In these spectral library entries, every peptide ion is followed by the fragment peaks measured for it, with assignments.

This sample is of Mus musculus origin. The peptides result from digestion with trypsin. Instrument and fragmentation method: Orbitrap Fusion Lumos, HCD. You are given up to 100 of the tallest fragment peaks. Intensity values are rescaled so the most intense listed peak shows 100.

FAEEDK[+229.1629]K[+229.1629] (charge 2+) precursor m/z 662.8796
> 120.081 9 (immonium F)
> 155.126 3
> 156.123 3
> 158.136 2
> 159.133 2
> 173.149 4
> 175.156 2
> 176.160 5
> 178.199 2
> 178.205 4
> 186.153 2
> 188.159 3
> 191.118 8 (a2)
> 201.087 1
> 219.113 7 (b2)
> 230.170 53 (whole tag)
> 313.244 3
> 330.270 2
> 348.156 2 (b3)
> 358.265 2 (y1-H2O)
> 366.769 2
> 367.271 76
> 376.276 22 (y1)
> 412.276 2
> 415.779 1
> 416.271 2
> 424.784 14
> 477.324 1
> 478.326 1
> 480.300 2 (y4-H2O^2)
> 489.305 20 (y4^2)
> 504.371 4
> 544.821 4 (y5-H2O^2)
> 553.827 20 (y5^2)
> 558.382 2
> 575.408 14
> 576.354 2
> 576.407 16
> 578.418 14
> 579.415 17
> 580.340 4 (y6-H2O^2)
> 584.315 2
> 585.818 1
> 589.345 24 (y6^2)
> 621.858 11
> 630.864 21
> 641.333 3
> 653.874 10 (parent-H2O^2)
> 667.363 2
> 690.435 4
> 691.434 4
> 693.445 4
> 733.534 7 (y2)
> 748.439 1
> 802.462 1
> 819.477 3
> 820.475 5
> 822.483 2
> 823.484 4
> 831.442 2
> 848.560 6 (y3)
> 921.488 4 (a6)
> 930.511 1
> 934.509 2
> 937.463 2
> 938.460 2
> 948.520 5
> 949.484 12 (b6)
> 951.530 3
> 952.527 4
> 966.508 1
> 967.493 17
> 977.603 7 (y4)
> 1008.500 2
> 1010.496 4
> 1014.519 4
> 1016.515 4
> 1019.557 2
> 1020.556 2
> 1022.565 3
> 1023.564 3
> 1084.582 2
> 1087.595 2
> 1095.588 22
> 1102.594 2
> 1103.592 3
> 1105.603 2
> 1106.642 6 (y5)
> 1134.598 1
> 1137.596 3
> 1139.603 2
> 1148.613 3
> 1149.602 16
> 1151.623 4
> 1152.611 19
> 1166.625 66
> 1167.624 100
> 1169.634 72
> 1170.631 89
> 1177.683 3 (y6)
Est. probability: 99%

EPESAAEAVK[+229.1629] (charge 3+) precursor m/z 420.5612
> 143.118 5 (internal-AV-CO)
> 155.081 2
> 159.076 2 (internal-SA)
> 171.076 4
> 171.112 1 (internal-AV)
> 173.092 1 (internal-AE-CO)
> 175.119 2
> 178.198 2
> 178.204 14
> 181.060 2
> 181.097 7
> 183.112 3
> 186.112 1
> 187.144 1
> 189.087 2 (internal-ES-CO)
> 195.088 1
> 199.071 9 (internal-ES-H2O)
> 199.107 3 (a2)
> 201.087 5 (internal-AE)
> 201.123 1
> 209.092 15 (b2-H2O)
> 217.081 3 (internal-ES)
> 224.102 2
> 225.123 1
> 227.102 6 (b2)
> 230.113 1 (internal-SAA)
> 230.170 14 (whole tag)
> 239.114 2
> 248.180 3
> 252.098 1
> 270.108 3 (internal-ESA-H2O)
> 272.124 2 (internal-AAE)
> 288.119 2 (internal-ESA)
> 296.124 2 (internal-PES-H2O)
> 310.139 2
> 314.134 4 (internal-PES)
> 331.161 1
> 331.254 3
> 338.134 9 (b3-H2O)
> 341.145 1
> 352.171 2
> 359.156 1 (internal-ESAA)
> 359.249 3 (y1-NH3)
> 367.161 2
> 375.272 2
> 376.275 100 (y1)
> 385.172 3 (internal-PESA)
> 385.255 1
> 386.259 2
> 389.145 4
> 397.172 2
> 407.156 22
> 425.167 7 (b4-H2O)
> 428.214 2
> 450.198 2
> 451.181 1
> 456.209 2 (internal-PESAA)
> 460.182 2
> 469.192 1
> 475.318 1
> 475.344 28 (y2)
> 477.323 2
> 478.168 1
> 478.193 18
> 484.287 1
> 486.219 1 (a5)
> 491.302 1
> 496.204 4 (b5-H2O)
> 514.214 2 (b5)
> 540.230 1
> 546.381 13 (y3)
> 557.256 2 (a6)
> 567.240 3 (b6-H2O)
> 585.250 4 (b6)
> 657.412 2 (y4-H2O)
> 675.423 1 (y4)
> 714.296 1 (b7)
Est. probability: 99%

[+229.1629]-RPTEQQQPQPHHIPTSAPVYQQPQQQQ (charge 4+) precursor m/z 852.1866
> 136.076 24 (immonium Y)
> 138.055 7
> 139.919 5
> 145.948 5
> 147.076 18 (y1)
> 152.032 6
> 152.057 7
> 161.328 5
> 169.133 14
> 174.794 5
> 178.198 36
> 178.205 68
> 179.048 7
> 181.097 6
> 186.076 10
> 198.124 10 (internal-QP-CO)
> 200.133 6
> 202.127 6
> 202.248 6
> 204.087 16
> 206.360 5
> 226.118 40 (internal-QP)
> 230.169 10 (whole tag)
> 236.663 6
> 239.114 13
> 240.098 20
> 257.124 33 (y2-H2O)
> 258.108 12 (y2-NH3)
> 260.574 6
> 262.086 12
> 266.080 13
> 270.145 11
> 275.135 8 (y2)
> 278.129 7
> 286.603 6
> 292.128 10 (internal-YQ)
> 293.562 6
> 307.209 7
> 309.156 7
> 337.151 13
> 354.177 24 (internal-QQP)
> 361.153 7
> 371.204 13
> 376.275 8
> 385.182 9 (y3-H2O)
> 386.272 7 (b1)
> 408.754 6
> 454.892 7
> 479.060 7
> 482.236 14 (internal-QQQP)
> 485.265 9 (b6^2)
> 488.251 14 (internal-PVYQ)
> 510.277 9
> 519.610 9 (b11^3)
> 525.784 7
> 549.299 21 (b7^2)
> 555.964 16
> 565.296 64 (b12^3)
> 597.363 7
> 602.991 47 (b13^3)
> 611.276 9 (y5-NH3)
> 628.307 26 (y5)
> 647.859 7
> 661.855 24 (b9^2)
> 669.025 13 (b15^3)
> 692.033 9
> 710.377 8 (b10^2)
> 712.381 7
> 715.710 30
> 721.713 26 (b17^3)
> 754.066 12 (b18^3)
> 764.913 19
> 778.407 8
> 778.911 80 (b11^2)
> 787.088 13 (b19^3)
> 825.438 13
> 833.442 46
> 846.749 10
> 847.114 9
> 847.440 100 (b12^2)
> 889.986 31
> 895.469 13 (b13-NH3^2)
> 903.982 98 (b13^2)
> 1037.545 12 (b16-H2O^2)
> 1046.554 9 (b16^2)
> 1068.073 17
> 1073.062 19 (b17-H2O^2)
> 1082.067 65 (b17^2)
> 1097.589 16 (b7)
> 1166.132 8
> 1180.128 36 (b19^2)
> 1199.570 10
> 1201.073 9
> 1247.665 12
> 1261.659 17 (b20^2)
> 1322.702 30 (b9)
> 1325.689 19 (b21^2)
> 1556.810 21 (b11)
> 1699.186 8
> 1806.950 12 (b13)
Est. probability: 99%

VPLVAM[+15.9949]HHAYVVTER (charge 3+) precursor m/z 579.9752
> 136.076 4 (immonium Y)
> 158.092 2 (y1-NH3)
> 169.134 10 (a2)
> 175.119 16 (y1)
> 178.198 5
> 178.205 13
> 183.149 40 (internal-PL-CO)
> 185.165 7 (internal-LV-CO)
> 193.108 3
> 197.128 10 (b2)
> 209.103 5 (internal-HA)
> 211.144 26 (internal-PL)
> 213.160 5 (internal-LV)
> 221.103 4
> 230.170 4
> 231.097 2 (internal-TE)
> 235.108 3 (internal-AY)
> 246.123 3
> 247.108 5
> 247.130 5 (internal-HH-CO)
> 258.099 3
> 264.134 3
> 269.125 2
> 274.130 3
> 275.125 6 (internal-HH)
> 284.197 3 (internal-LVA)
> 292.141 5
> 310.213 9 (b3)
> 318.149 3 (internal-VAM[+15.9949])
> 334.176 3 (internal-AYV)
> 356.139 3 (internal-AM[+15.9949]H)
> 359.213 5
> 363.213 3
> 372.167 2 (internal-HAY)
> 376.276 7
> 381.250 2 (internal-PLVA)
> 387.708 5
> 388.183 6 (y3-NH3)
> 391.209 3
> 401.204 3
> 401.705 4
> 403.161 3
> 405.209 8 (y3)
> 427.212 2
> 429.199 3
> 437.223 4
> 455.207 2 (internal-VAM[+15.9949]H)
> 464.287 3
> 465.202 3
> 471.235 3 (internal-HAYV)
> 476.298 3
> 477.323 12
> 487.252 2 (y4-NH3)
> 487.757 16 (y8^2)
> 500.273 3
> 504.278 12 (y4)
> 504.758 2
> 518.755 2
> 528.268 2
> 538.767 3
> 540.297 3
> 556.286 21 (y9^2)
> 564.271 5
> 568.291 4 (b10^2)
> 573.351 2
> 576.392 7
> 589.291 3
> 592.265 5
> 597.804 10 (y10-CH4SO^2)
> 599.305 3
> 601.346 3
> 603.302 2
> 603.346 20 (y5)
> 613.356 3
> 629.804 6 (y10^2)
> 633.323 20 (y11-CH4SO^2)
> 637.348 2
> 663.302 4
> 665.323 9 (y11^2)
> 677.355 3
> 682.857 32 (y12-CH4SO^2)
> 704.350 3
> 714.856 17 (y12^2)
> 730.389 5
> 739.399 19 (y13-CH4SO^2)
> 739.455 7
> 766.409 53 (y6)
> 771.398 12 (y13^2)
> 787.925 5 (y14-CH4SO^2)
> 819.923 2 (y14^2)
> 826.365 3
> 837.446 100 (y7)
> 867.512 3
> 925.435 3
> 957.479 4 (y8-NH3)
> 974.505 90 (y8)
> 1111.563 28 (y9)
> 1194.599 9 (y10-CH4SO)
> 1265.637 10 (y11-CH4SO)
> 1364.702 2 (y12-CH4SO)
Est. probability: 99%

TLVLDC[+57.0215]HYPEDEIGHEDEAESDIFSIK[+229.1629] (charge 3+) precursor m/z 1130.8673
> 167.093 8 (internal-GH-CO)
> 178.201 59
> 187.144 77 (a2)
> 195.088 15 (internal-GH)
> 201.087 8 (internal-EA)
> 213.160 8 (internal-LV)
> 215.139 90 (b2)
> 230.170 45 (whole tag)
> 267.109 9 (internal-HE)
> 270.102 6 (internal-C[+57.0215]H-CO)
> 273.135 10 (internal-HY-CO)
> 281.070 7
> 298.097 27 (internal-C[+57.0215]H)
> 301.130 7 (internal-HY)
> 314.208 30 (b3)
> 324.131 8 (internal-GHE)
> 328.187 7 (internal-VLD)
> 342.130 9 (internal-PED)
> 376.276 98 (y1)
> 413.124 16 (internal-DC[+57.0215]H)
> 439.157 16 (internal-GHED)
> 461.161 17 (internal-C[+57.0215]HY)
> 471.173 20 (internal-PEDE)
> 489.360 37 (y2)
> 498.214 14
> 526.210 11 (internal-LDC[+57.0215]H)
> 552.242 7
> 568.199 12
> 576.187 11 (internal-DC[+57.0215]HY)
> 576.392 84 (y3)
> 584.256 8 (internal-PEDEI)
> 597.281 12
> 625.276 10
> 639.237 10
> 661.278 14
> 681.284 8
> 689.272 17
> 702.349 9 (b6)
> 711.259 7
> 723.461 100 (y4)
> 748.399 11
> 750.343 13
> 760.344 10
> 768.281 9
> 778.337 18
> 788.341 17
> 811.414 29 (a7)
> 821.400 14 (b7-H2O)
> 836.545 66 (y5)
> 839.408 37 (b7)
> 874.932 13 (y13^2)
> 876.406 6
> 881.477 6
> 906.399 6
> 907.379 12
> 913.320 11
> 930.448 6
> 951.572 27 (y6)
> 952.036 7
> 955.430 7
> 970.338 17
> 974.476 25 (a8)
> 985.465 7
> 1002.472 41 (b8)
> 1020.594 6 (y7-H2O)
> 1022.407 27
> 1038.602 56 (y7)
> 1066.996 7
> 1077.461 12
> 1083.417 7
> 1149.638 6 (y8-H2O)
> 1151.450 18
> 1159.438 10
> 1167.647 41 (y8)
> 1185.467 9
> 1186.064 10 (y19-H2O^2)
> 1186.564 17 (y19-H2O^2+i)
> 1195.066 21 (y19^2)
> 1222.484 11
> 1238.682 40 (y9)
> 1278.532 10
> 1314.513 7
> 1343.589 10 (b11)
> 1345.120 6 (y21^2)
> 1349.714 11 (y10-H2O)
> 1351.531 11
> 1367.722 20 (y10)
> 1465.746 9
> 1472.636 18 (b12)
> 1482.755 23 (y11)
> 1535.573 7
> 1539.694 7
> 1553.585 22
> 1585.709 9 (b13)
> 1593.785 7 (y12-H2O)
> 1611.795 20 (y12)
> 1642.742 12 (b14)
> 1643.744 14 (b14+i)
> 1787.866 7 (y14-H2O)
> 1805.874 14 (y14)
Est. probability: 99%